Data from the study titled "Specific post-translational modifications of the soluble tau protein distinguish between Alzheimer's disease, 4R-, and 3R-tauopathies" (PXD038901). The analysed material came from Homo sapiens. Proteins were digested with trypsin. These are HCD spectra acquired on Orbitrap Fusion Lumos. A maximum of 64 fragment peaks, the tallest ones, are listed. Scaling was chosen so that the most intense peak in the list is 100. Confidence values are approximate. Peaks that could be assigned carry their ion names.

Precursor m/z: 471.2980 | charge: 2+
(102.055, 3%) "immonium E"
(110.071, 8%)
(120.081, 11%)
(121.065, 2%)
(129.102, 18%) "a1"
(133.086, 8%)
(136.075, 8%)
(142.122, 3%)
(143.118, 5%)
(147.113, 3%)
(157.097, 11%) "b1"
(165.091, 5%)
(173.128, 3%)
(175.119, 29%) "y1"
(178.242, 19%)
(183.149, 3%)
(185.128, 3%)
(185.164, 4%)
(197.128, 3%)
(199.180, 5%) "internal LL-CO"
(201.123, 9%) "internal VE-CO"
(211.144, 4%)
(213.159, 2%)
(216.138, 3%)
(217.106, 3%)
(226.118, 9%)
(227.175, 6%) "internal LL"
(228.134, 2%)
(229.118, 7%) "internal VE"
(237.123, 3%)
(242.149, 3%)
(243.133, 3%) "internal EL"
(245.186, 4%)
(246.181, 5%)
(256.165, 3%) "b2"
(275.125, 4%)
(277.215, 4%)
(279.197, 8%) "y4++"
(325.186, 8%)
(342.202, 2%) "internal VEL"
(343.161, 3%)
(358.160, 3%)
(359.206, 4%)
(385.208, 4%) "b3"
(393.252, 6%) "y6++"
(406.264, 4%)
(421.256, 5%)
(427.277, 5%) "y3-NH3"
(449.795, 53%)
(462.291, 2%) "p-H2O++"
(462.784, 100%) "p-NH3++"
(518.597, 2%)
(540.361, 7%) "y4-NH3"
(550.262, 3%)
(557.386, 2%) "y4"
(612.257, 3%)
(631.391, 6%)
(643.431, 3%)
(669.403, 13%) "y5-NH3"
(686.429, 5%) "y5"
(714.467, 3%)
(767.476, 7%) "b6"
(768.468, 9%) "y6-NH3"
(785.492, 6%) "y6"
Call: (+43.01)-LVELLRR
Confidence: 0.90
Lower-ranked matches: none
Modifications: carbamylation on the N-terminus
Calculated mass: 940.5818 Da
Precursor mass error: -0.4 ppm
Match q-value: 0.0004
From protein: Lon protease homolog, mitochondrial (LONP1, P36776)